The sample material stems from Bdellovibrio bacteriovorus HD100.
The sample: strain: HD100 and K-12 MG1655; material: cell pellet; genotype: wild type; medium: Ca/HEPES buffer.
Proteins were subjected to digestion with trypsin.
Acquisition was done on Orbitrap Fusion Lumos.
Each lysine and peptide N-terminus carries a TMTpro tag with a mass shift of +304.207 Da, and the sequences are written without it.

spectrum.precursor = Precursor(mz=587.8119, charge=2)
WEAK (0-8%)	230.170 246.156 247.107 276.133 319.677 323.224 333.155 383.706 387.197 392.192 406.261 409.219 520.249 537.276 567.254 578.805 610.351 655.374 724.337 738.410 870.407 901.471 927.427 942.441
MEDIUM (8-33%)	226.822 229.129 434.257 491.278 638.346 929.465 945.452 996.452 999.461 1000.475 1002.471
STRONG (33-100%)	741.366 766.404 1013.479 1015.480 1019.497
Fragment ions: 741.366 y6, 766.404 b4, 638.346 b3, 491.278 b2, 929.465 b5, 434.257 b1, 229.129 y2-NH3, 610.351 a3, 333.155 int. GFQ, 392.192 y3-NH3, 409.219 y3, 901.471 a5, 738.410 a4, 246.156 y2, 537.276 y4, 578.805 precursor-H2O(2+), 724.337 y6-NH3, 520.249 y4-NH3, 406.261 a1
Peptide candidates:
  EGFQYAR	0.99
Modified residues: only the fixed ones; Molecular formula: C47[13C]7H80N12[15N]2O15; Calculated monoisotopic mass: 1173.6103 Da; Bond coverage: 5 of 6; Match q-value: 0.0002